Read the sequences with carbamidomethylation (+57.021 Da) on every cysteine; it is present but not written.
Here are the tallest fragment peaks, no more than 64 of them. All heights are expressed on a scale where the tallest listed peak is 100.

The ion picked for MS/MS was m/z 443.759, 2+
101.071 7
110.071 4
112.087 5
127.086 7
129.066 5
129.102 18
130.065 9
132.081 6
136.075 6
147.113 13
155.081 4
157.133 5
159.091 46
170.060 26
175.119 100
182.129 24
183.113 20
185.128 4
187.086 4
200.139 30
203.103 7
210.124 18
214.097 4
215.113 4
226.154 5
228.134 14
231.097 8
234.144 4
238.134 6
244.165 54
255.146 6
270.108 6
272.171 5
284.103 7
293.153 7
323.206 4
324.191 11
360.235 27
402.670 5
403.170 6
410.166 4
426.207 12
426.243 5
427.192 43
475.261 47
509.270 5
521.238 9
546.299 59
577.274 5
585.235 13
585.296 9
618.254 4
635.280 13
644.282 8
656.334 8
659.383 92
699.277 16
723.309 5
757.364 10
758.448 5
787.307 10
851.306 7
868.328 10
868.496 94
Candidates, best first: {"QVLAN(deam)GKR": "very strong"}
Modifications: deamidation on N5 | Calculated mass: 885.5032 Da | Explained intensity: 42% | Backbone bonds with an ion: 6 of 7 | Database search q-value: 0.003 | Measured neutral mass: 885.503 Da | Order not fixed by the main ion series: G6-K7
Assigned peaks: {"101.071": "a1+", "112.087": "immonium R-NH3", "157.133": "int(LA-CO)", "175.119": "y1+", "185.128": "int(LA)", "200.139": "a2+", "210.124": "b2-H2O+", "228.134": "b2+", "238.134": "y4++", "323.206": "b3-H2O+", "324.191": "b3-NH3+", "360.235": "y3+", "475.261": "y4+", "509.270": "b5-H2O+", "546.299": "y5+", "659.383": "y6+", "758.448": "y7+"}

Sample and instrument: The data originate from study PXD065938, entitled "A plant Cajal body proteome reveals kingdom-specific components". This sample is of Nicotiana benthamiana origin. Sample details: material: leaf nuclear fractions and isolated Cajal bodies; extract: fluorescence-activated sorted nuclei and particles, crosslink reversed; method: label-free, Orbitrap Exploris 480, top20 HCD; pooled peak list. Peptides were produced with trypsin as the protease. Charge deconvolution was applied to those fragments whose charge was readable.